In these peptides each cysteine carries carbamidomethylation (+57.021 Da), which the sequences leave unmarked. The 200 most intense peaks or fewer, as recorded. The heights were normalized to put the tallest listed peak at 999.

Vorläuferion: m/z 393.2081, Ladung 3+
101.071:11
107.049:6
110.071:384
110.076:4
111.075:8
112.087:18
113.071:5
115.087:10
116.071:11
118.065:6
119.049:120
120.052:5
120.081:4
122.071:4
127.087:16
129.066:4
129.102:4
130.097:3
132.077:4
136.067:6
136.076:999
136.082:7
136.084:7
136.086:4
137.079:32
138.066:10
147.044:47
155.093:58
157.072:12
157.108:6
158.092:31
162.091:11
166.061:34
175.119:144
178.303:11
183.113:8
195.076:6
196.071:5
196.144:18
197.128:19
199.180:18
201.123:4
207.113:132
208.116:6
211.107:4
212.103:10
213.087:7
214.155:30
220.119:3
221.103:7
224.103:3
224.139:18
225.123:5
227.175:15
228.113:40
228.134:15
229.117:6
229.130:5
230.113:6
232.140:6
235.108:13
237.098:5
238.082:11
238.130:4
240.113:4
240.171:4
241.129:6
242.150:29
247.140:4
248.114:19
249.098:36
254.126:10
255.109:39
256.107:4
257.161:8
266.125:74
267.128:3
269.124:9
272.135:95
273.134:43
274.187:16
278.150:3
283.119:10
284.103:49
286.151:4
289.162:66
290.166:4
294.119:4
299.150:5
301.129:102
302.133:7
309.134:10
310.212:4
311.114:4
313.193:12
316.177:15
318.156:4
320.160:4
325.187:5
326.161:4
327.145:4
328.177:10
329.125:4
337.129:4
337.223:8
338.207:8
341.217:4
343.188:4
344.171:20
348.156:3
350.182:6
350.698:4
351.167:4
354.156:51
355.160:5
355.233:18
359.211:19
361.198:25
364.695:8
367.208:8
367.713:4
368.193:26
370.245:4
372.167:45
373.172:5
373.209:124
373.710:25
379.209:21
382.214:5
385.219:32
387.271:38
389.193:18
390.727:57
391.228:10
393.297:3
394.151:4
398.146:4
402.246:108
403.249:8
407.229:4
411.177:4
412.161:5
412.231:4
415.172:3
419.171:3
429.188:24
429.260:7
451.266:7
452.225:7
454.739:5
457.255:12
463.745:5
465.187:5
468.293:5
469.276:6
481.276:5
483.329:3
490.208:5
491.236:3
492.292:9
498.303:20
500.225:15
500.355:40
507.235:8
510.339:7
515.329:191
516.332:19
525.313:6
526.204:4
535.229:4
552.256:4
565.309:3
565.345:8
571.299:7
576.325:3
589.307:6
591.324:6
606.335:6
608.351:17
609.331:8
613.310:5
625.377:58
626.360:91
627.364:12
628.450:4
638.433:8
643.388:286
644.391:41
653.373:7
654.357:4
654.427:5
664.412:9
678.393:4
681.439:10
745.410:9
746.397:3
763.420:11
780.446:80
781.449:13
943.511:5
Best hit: YAYHQLLNR - 99%
Mods: none | Calculated monoisotopic mass: 1176.6040 Da | Error: -1.3 ppm | Share of listed intensity explained: 67% | Backbone bonds with an ion: 7 of 8 | Observed mass: 1176.602 Da | Cleavage: one end was not made by the enzyme
Matched peaks:
imm Q	101.071
imm H	110.071
imm H iso1	111.075
imm R-NH3	112.087
imm Y	136.076
y1-H2O	157.108
y1-NH3	158.092
y1	175.119
internal LL-CO	199.180
a2	207.113
a2 iso1	208.116
internal QL-CO	214.155
internal LL	227.175
internal LN	228.134
b2	235.108
internal HQ-CO	238.130
internal QL	242.150
internal HQ	266.125
internal HQ iso1	267.128
y2-NH3	272.135
internal YH-CO	273.134
y2	289.162
y2 iso1	290.166
internal YH	301.129
internal YH iso1	302.133
internal LLN	341.217
internal QLL	355.233
internal AYH	372.167
internal AYH iso1	373.172
internal HQL	379.209
y6-NH3^2+	382.214
y3-NH3	385.219
y6^2+	390.727
y6^2+ iso1	391.228
y3	402.246
y3 iso1	403.249
internal YHQ	429.188
y7-NH3^2+	463.745
internal QLLN	469.276
internal HQLL	492.292
y4-NH3	498.303
internal AYHQ	500.225
a4	507.235
y4	515.329
y4 iso1	516.332
b4	535.229
p^2+	589.307
y5-NH3	626.360
y5-NH3 iso1	627.364
y5	643.388
y5 iso1	644.391
y6-NH3	763.420
y6	780.446
y6 iso1	781.449
y7	943.511

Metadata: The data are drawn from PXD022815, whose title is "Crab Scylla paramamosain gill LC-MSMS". organism=Scylla paramamosain. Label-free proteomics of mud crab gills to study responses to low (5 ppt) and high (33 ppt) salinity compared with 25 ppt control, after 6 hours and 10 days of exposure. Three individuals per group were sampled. The sample was digested using trypsin. The spectra come from Orbitrap Fusion Lumos, and fragmentation was by HCD.